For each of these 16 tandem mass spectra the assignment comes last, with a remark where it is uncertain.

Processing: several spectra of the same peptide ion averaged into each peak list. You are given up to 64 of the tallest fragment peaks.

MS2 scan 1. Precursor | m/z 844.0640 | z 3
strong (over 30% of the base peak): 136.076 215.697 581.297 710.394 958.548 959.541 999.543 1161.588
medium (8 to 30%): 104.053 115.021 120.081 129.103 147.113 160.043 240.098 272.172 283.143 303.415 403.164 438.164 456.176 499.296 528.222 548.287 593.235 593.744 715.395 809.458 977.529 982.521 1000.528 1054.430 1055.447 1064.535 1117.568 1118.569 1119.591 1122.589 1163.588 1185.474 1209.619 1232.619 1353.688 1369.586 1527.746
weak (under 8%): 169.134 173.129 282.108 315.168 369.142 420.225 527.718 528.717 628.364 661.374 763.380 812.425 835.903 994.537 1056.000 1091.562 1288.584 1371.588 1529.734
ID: MVFERDM(ox)EMLAPGYTQTLEPR
Probability: 0.50
Other candidates: M(ox)VFERDMEMLAPGYTQTLEPR (prob. 0.40)
Too few site-determining ions to place the modification firmly.
Protein match: LPS-assembly protein LptD (lptD, P31554); Protein positions: 491-511; Protein's organism: Escherichia coli
Fragment annotation, assuming the first: immonium M (104.053) | immonium F (120.081) | immonium Y (136.076) | y(2) (272.172) | b(8)^2 (527.718) | b(8)^2 iso1 (528.222) | b(8)^2 iso2 (528.717) | y(10)^2 (581.297) | b(9)^2 (593.235) | b(9)^2 iso1 (593.744) | b(8) (1054.430) | b(8) iso1 (1055.447) | y(9) (1064.535) | y(10) (1161.588) | b(9) (1185.474) | y(11) (1232.619) | b(11) (1369.586)

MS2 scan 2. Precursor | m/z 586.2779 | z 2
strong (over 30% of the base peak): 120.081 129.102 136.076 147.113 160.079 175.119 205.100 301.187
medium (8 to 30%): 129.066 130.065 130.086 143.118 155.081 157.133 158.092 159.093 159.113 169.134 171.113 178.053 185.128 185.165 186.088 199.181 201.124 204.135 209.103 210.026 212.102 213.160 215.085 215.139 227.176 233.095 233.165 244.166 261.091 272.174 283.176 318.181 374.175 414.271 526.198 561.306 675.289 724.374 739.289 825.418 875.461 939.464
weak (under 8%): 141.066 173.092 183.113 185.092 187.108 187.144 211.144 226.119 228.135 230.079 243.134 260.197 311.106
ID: MTNTYM(ox)LPGK
Probability: 0.99
Other candidates: none close
Share of listed intensity explained: 40%; Protein match: Metalloprotease TldD (tldD, P0AGG8); Protein positions: 363-372; Protein's organism: Escherichia coli; Residues the ladder does not order: M1-T2
Fragment annotation: y(1)-H2O (129.102) | y(1)-NH3 (130.086) | immonium Y (136.076) | y(1) (147.113) | y(2)-NH3 (187.108) | y(2) (204.135) | a(2) (205.100) | b(2)-H2O (215.085) | b(2) (233.095) | y(3)-H2O (283.176) | y(3) (301.187) | y(4) (414.271) | internal NTYM(ox) (526.198) | y(5) (561.306) | y(6) (724.374) | y(7) (825.418) | y(8)-CH4SO (875.461) | y(8) (939.464)

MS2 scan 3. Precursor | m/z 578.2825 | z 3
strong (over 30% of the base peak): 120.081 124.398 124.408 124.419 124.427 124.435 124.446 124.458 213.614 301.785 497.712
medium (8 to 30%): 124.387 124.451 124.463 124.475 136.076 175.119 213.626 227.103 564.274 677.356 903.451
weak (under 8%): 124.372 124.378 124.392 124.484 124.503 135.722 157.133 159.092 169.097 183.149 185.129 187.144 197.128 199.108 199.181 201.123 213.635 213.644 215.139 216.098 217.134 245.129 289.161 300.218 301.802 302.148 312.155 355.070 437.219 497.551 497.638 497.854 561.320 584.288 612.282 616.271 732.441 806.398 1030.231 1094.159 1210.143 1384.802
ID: PFGYFFAPELSTSNR
Probability: 0.99
Other candidates: none close
Share of listed intensity explained: 17%; Protein match: D-2-hydroxyglutarate dehydrogenase (ydiJ, P77748); Protein positions: 137-151; Protein's organism: Escherichia coli; Residues the ladder does not order: P1-F2, Y4-F5, F6-A7, S11-S13
Fragment annotation: immonium F (120.081) | immonium Y (136.076) | y(1) (175.119) | a(2) (217.134) | b(2) (245.129) | y(2) (289.161) | b(3) (302.148) | y(5) (564.274) | a(5) (584.288) | b(5) (612.282) | y(6) (677.356) | y(7) (806.398) | y(8) (903.451)

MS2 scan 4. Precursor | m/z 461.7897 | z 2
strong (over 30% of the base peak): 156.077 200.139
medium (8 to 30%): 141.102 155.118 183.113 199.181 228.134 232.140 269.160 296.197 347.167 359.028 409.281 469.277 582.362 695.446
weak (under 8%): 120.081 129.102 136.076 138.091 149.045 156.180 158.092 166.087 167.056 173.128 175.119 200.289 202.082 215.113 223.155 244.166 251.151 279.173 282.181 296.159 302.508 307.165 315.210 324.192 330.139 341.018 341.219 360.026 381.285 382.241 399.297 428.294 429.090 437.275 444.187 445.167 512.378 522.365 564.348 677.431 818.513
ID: NIILSLIH
Probability: 0.99
Other candidates: none close
Share of listed intensity explained: 55%; Protein match: Probable two-component-system connector protein AriR (ariR, P75993); Protein positions: 52-59; Protein's organism: Escherichia coli; Residues the ladder does not order: N1-I2
Fragment annotation: y(1) (156.077) | a(2) (200.139) | b(2) (228.134) | y(2)-H2O (251.151) | y(2) (269.160) | b(3)-NH3 (324.192) | b(3) (341.219) | y(3) (382.241) | b(4)-NH3 (437.275) | y(4) (469.277) | y(5)-H2O (564.348) | y(5) (582.362) | y(6)-H2O (677.431) | y(6) (695.446)

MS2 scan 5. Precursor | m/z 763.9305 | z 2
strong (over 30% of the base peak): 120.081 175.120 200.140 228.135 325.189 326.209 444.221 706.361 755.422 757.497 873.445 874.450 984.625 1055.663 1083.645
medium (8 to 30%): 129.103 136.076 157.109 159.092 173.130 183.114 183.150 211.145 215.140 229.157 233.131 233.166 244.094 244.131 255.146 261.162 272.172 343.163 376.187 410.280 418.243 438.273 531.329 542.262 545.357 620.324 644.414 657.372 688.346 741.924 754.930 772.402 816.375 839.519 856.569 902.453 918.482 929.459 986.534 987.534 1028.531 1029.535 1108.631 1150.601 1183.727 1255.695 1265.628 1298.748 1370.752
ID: N(deam)LDQAQVILLGVSR
Probability: 0.98
Other candidates: none close
Share of listed intensity explained: 24%; Protein match: Phosphoenolpyruvate synthase regulatory protein (ppsR, P0A8A4); Protein positions: 147-160; Protein's organism: Escherichia coli; Residues the ladder does not order: N1-L2, G11-S13
Fragment annotation: y(1)-H2O (157.109) | y(1) (175.120) | internal GVS (244.131) | y(4) (418.243) | y(5) (531.329) | y(6) (644.414) | parent-H2O^2 (754.930) | parent-NH3^2 (755.422) | y(7) (757.497) | y(8) (856.569) | y(9) (984.625) | y(10) (1055.663) | y(11) (1183.727) | y(12) (1298.748)
Looks chimeric with: RTADMIPPLLFPR (2+, m/z 763.93): y(2) (272.172) | b(4) (444.221) | b(6) (688.346) | y(7) (839.519) | y(9) (1083.645) | b(10) (1108.631) | b(11) (1255.695) | y(12) (1370.752)

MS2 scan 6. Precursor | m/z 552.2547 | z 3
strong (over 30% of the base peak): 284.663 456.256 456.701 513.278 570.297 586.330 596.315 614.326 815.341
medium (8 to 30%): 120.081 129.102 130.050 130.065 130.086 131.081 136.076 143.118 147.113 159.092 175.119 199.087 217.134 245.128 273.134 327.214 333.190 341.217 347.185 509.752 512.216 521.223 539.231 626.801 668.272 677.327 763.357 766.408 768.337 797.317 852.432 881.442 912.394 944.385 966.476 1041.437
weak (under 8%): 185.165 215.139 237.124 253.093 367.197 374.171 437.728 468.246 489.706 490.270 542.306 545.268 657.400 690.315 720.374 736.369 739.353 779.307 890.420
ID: N(deam)WTYAHN(deam)GQLTGYK
Probability: 0.90
Other candidates: none close
Share of listed intensity explained: 16%; Protein match: Putative glutamine amidotransferase YafJ (yafJ, Q47147); Protein positions: 102-115; Protein's organism: Escherichia coli; Residues the ladder does not order: N1-W2, G8-L10, G12-Y13
Fragment annotation: y(1)-H2O (129.102) | y(1)-NH3 (130.086) | immonium Y (136.076) | y(1) (147.113) | immonium W (159.092) | y(3) (367.197) | y(4) (468.246) | y(9)^2 (509.752) | y(10)^2 (545.268) | y(11)^2 (626.801) | y(12)^2 (677.327) | y(7) (766.408) | y(8) (881.442)

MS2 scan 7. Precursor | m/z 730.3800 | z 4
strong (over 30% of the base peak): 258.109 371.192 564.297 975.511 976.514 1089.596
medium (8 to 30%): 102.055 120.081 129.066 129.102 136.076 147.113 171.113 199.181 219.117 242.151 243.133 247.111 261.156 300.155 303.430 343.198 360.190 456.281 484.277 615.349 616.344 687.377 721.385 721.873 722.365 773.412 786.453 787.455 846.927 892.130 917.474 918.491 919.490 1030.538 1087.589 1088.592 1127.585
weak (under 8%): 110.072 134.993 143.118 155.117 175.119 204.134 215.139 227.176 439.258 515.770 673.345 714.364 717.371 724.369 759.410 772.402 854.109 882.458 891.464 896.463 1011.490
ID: M(ox)VLIDVFKEAQHAGHVPPGFNPAQATK
Probability: 0.90
Other candidates: none close
Share of listed intensity explained: 27%; Residues the ladder does not order: M1-V2, I4-V6, F7-H12, A13-H15, P18-N21, P22-T26
Fragment annotation: immonium E (102.055) | immonium H (110.072) | immonium F (120.081) | y(1)-H2O (129.102) | y(1) (147.113) | a(2) (219.117) | b(2) (247.111) | b(3) (360.190) | y(10)^2 (515.770) | y(11)^2 (564.297) | y(6) (615.349) | y(13)-H2O^2 (673.345) | b(6) (687.377) | b(12)^2 (714.364) | b(15)^2 (846.927) | y(25)^3 (891.464) | b(16)^2 (896.463) | y(10) (1030.538) | y(11) (1127.585)

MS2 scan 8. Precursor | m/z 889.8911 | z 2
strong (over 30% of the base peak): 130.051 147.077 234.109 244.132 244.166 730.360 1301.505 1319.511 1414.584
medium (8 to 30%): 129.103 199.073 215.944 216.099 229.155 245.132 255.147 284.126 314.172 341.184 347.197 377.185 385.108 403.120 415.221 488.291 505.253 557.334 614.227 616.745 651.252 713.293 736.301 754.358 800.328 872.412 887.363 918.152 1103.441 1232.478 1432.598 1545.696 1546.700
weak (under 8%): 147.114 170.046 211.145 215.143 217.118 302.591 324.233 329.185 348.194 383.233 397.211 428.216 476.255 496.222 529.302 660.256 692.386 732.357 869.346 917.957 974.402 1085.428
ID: N(deam)TMEHVSSSEESIISQ
Probability: 0.99
Other candidates: none close
Share of listed intensity explained: 55%; Residues the ladder does not order: N1-H5
Fragment annotation: y(1)-NH3 (130.051) | y(1) (147.077) | b(2)-H2O (199.073) | y(2)-H2O (216.099) | y(2) (234.109) | y(3)-H2O (329.185) | y(3) (347.197) | y(3) iso1 (348.194) | y(5)-H2O (529.302) | b(5) (614.227) | b(11)^2 (616.745) | b(12)-H2O^2 (651.252) | b(12)^2 (660.256) | b(6) (713.293) | b(7) (800.328) | b(8)-H2O (869.346) | b(8) (887.363) | b(9) (974.402) | b(10)-H2O (1085.428) | b(10) (1103.441) | b(11) (1232.478) | b(12)-H2O (1301.505) | b(12) (1319.511) | b(13)-H2O (1414.584) | b(13) (1432.598) | b(14) (1545.696) | b(14) iso1 (1546.700)

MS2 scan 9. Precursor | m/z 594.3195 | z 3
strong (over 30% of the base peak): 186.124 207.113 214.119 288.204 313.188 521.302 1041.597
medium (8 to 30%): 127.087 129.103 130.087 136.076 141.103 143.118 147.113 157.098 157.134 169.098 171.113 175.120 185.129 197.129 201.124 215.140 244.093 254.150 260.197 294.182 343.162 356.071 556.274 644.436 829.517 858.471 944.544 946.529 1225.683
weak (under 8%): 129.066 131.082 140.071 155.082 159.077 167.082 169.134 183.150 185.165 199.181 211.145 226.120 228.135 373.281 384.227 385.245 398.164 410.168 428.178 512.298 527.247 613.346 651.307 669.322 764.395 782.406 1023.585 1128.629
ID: NVVAGDPSPDGQGTLLIK
Probability: 0.99
Other candidates: none close
Share of listed intensity explained: 62%; Residues the ladder does not order: N1-V2, G5-D6, G11-Q12, G13-L15
Fragment annotation: internal AG (129.066) | y(1)-H2O (129.103) | y(1)-NH3 (130.087) | internal GT-CO (131.082) | internal VA-CO (143.118) | y(1) (147.113) | internal GT (159.077) | internal VA (171.113) | a(2) (186.124) | internal TL-H2O (197.129) | b(2) (214.119) | internal TL (215.140) | internal VAG (228.135) | internal AGD (244.093) | y(2) (260.197) | b(3) (313.188) | internal VAGD (343.162) | y(3) (373.281) | b(4) (384.227) | internal GTLL (385.245) | internal PDGQ (398.164) | y(10)-H2O^2 (512.298) | y(10)^2 (521.302) | b(6) (556.274) | y(12)^2 (613.346) | y(6) (644.436) | y(8) (829.517) | y(9) (944.544) | y(10)-H2O (1023.585) | y(10) (1041.597) | y(11) (1128.629) | y(12) (1225.683)

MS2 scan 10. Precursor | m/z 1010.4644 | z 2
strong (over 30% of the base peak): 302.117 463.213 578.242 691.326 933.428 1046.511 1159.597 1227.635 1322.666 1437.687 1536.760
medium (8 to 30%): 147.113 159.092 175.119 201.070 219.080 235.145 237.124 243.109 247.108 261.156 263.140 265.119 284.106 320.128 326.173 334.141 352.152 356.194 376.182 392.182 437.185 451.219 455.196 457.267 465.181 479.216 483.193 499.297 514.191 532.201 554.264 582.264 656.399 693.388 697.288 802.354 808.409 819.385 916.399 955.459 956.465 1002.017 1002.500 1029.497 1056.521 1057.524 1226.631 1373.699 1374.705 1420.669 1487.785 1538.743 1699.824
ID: MSTYVDYIIN(deam)QIDSDNK
Probability: 0.99
Other candidates: none close
Share of listed intensity explained: 36%; Protein match: Outer membrane porin F (ompF, P02931); Protein positions: 329-345; Protein's organism: Escherichia coli; Residues the ladder does not order: M1-S2, Y7-N10
Fragment annotation: y(1) (147.113) | b(2)-H2O (201.070) | b(2) (219.080) | y(2) (261.156) | b(3)-H2O (302.117) | b(3) (320.128) | internal STY-H2O (334.141) | internal STY (352.152) | y(3) (376.182) | internal DYI (392.182) | internal STYV (451.219) | a(4) (455.196) | y(4) (463.213) | b(4)-H2O (465.181) | internal TYVD (479.216) | b(4) (483.193) | a(5) (554.264) | y(5) (578.242) | b(5) (582.264) | y(6) (691.326) | b(6) (697.288) | y(7)-NH3 (802.354) | y(7) (819.385) | y(8)-H2O (916.399) | y(12)-H2O (1420.669)

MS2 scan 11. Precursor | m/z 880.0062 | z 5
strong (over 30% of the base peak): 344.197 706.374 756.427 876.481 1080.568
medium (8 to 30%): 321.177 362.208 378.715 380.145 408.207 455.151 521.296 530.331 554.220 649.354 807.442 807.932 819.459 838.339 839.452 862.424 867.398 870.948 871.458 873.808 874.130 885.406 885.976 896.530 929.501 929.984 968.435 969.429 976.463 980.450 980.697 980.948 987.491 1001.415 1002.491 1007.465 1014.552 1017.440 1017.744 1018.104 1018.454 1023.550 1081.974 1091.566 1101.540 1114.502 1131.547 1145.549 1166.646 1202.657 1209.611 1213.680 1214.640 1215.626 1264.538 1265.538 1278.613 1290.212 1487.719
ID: N(deam)GSVSGEGMTNNGRGALRQN(deam)GDGVGGSITYDYEGFGIGGAISSSK
Probability: 0.25
Other candidates: NGSVSGEGMTNN(deam)GRGALRQN(deam)GDGVGGSITYDYEGFGIGGAISSSK (prob. 0.25); N(deam)GSVSGEGMTNN(deam)GRGALRQNGDGVGGSITYDYEGFGIGGAISSSK (prob. 0.25); NGSVSGEGMTN(deam)NGRGALRQN(deam)GDGVGGSITYDYEGFGIGGAISSSK (prob. 0.05); other (prob. 0.20)
Too few site-determining ions to place the modification firmly.
Fragment annotation, assuming the first: y(3) (321.177) | internal TYD (380.145) | y(4) (408.207) | y(5) (521.296) | y(7) (649.354) | y(8) (706.374) | y(9) (819.459) | y(17)-H2O^2 (867.398) | y(10) (876.481) | y(19)^2 (976.463) | y(11) (1023.550) | y(12) (1080.568) | y(13) (1209.611) | y(15) (1487.719)

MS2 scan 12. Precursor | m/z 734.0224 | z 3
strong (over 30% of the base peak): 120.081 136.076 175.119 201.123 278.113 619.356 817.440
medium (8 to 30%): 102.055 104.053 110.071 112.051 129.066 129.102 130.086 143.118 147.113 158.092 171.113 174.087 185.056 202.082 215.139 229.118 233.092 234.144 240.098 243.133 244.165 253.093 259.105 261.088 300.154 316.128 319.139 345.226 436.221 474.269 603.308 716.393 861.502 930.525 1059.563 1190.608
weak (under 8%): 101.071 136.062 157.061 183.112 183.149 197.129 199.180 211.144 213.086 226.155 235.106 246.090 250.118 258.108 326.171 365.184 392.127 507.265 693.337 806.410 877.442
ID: NSGLLEQHDPTLAMFGNMPK
Probability: 0.90
Other candidates: none close
Share of listed intensity explained: 25%; Residues the ladder does not order: N1-S2, L4-M14, F15-M18
Fragment annotation: immonium Q (101.071) | immonium E (102.055) | immonium M (104.053) | immonium H (110.071) | immonium F (120.081) | y(1)-H2O (129.102) | y(1)-NH3 (130.086) | y(1) (147.113) | a(2) (174.087) | b(2)-NH3 (185.056) | b(2) (202.082) | y(2)-H2O (226.155) | y(2) (244.165) | b(3) (259.105) | y(6) (693.337)

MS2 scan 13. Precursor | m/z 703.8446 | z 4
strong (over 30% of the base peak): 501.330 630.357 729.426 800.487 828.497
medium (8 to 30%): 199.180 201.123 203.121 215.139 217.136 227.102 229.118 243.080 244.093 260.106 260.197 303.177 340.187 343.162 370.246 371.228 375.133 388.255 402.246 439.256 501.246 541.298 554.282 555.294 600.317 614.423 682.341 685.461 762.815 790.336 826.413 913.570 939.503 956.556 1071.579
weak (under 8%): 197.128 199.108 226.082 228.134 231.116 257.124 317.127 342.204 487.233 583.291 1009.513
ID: MQDYTLEADEGRDMMLLDALIQLK
Probability: 0.90
Other candidates: none close
Share of listed intensity explained: 32%; Protein match: Succinate dehydrogenase iron-sulfur subunit (sdhB, P07014); Protein positions: 20-43; Protein's organism: Escherichia coli; Residues the ladder does not order: M1-Q2, Y4-D13, M14-L16, L23-K24
Fragment annotation: b(2)-NH3 (243.080) | b(2) (260.106) | y(2) (260.197) | internal LLD (342.204) | y(3)-H2O (370.246) | y(3)-NH3 (371.228) | b(3) (375.133) | y(3) (388.255) | y(5) (614.423) | y(6) (685.461) | b(13)^2 (762.815) | y(7) (800.487) | y(8) (913.570)

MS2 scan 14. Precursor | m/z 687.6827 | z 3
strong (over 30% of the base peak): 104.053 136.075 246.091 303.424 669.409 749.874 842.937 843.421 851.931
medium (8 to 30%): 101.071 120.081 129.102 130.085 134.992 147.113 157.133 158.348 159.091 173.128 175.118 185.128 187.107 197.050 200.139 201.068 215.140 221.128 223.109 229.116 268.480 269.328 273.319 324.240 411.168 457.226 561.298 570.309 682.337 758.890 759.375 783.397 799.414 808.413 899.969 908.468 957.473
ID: MNISVYVDNLFDRRYR
Probability: 0.90
Other candidates: none close
Share of listed intensity explained: 51%; Residues the ladder does not order: M1-N2, Y6-D8, N9-Y15
Fragment annotation: immonium M (104.053) | immonium F (120.081) | immonium Y (136.075) | y(1) (175.118) | internal SV (187.107) | b(2) (246.091) | y(8)-H2O^2 (561.298) | y(8)^2 (570.309) | y(11)-H2O^2 (749.874) | y(11)^2 (758.890) | y(12)-H2O^2 (799.414) | y(12)^2 (808.413) | y(13)-H2O^2 (842.937) | y(13)-NH3^2 (843.421) | y(13)^2 (851.931) | y(14)-NH3^2 (899.969) | y(14)^2 (908.468)

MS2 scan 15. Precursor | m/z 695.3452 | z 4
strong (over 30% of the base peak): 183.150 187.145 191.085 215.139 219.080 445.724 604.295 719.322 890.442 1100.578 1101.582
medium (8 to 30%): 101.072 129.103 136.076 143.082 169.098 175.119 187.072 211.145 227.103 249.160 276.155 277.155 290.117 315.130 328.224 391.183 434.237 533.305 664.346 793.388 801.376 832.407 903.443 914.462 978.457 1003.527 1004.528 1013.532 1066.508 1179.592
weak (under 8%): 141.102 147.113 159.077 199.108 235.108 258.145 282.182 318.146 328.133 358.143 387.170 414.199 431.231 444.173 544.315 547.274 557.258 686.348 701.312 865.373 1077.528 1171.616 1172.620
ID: M(ox)QFFGARANLAKTM(ox)LYAIN(deam)GGVDEK
Probability: 0.90
Other candidates: none close
Share of listed intensity explained: 23%; Protein match: Formate acetyltransferase 1 (pflB, P09373); Protein positions: 430-454; Protein's organism: Escherichia coli; Residues the ladder does not order: M1-M14, G21-V22
Fragment annotation: immonium Q (101.072) | y(1)-H2O (129.103) | immonium Y (136.076) | y(1) (147.113) | y(2)-H2O (258.145) | y(2) (276.155) | y(3) (391.183) | y(5) (547.274) | y(6) (604.295) | y(7)-H2O (701.312) | y(7) (719.322) | y(8) (832.407) | y(9) (903.443) | y(10) (1066.508) | y(11) (1179.592)

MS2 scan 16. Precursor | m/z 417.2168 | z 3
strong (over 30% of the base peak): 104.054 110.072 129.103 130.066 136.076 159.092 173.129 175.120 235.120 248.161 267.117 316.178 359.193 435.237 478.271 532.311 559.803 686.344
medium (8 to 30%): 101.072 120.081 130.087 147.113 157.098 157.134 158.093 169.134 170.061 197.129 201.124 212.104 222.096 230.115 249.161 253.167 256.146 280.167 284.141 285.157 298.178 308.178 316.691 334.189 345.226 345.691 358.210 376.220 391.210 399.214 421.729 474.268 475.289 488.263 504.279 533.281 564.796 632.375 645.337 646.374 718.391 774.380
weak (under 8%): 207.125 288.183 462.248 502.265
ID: MYLRPDEVAR
Probability: 0.99
Other candidates: none close
Share of listed intensity explained: 24%; Protein match: Uncharacterized protein YgaC (ygaC, P0AD53); Protein positions: 1-10; Protein's organism: Escherichia coli; Residues the ladder does not order: P5-D6, V8-A9
Fragment annotation: immonium M (104.054) | immonium Y (136.076) | y(1)-NH3 (158.093) | y(1) (175.120) | a(2) (267.117) | y(3) (345.226) | y(7)^2 (421.729) | y(4) (474.268) | y(8)^2 (478.271) | y(9)^2 (559.803) | y(6) (686.344)

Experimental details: In terms of species, the sample is from Escherichia coli. Peptide fragmentation: HCD.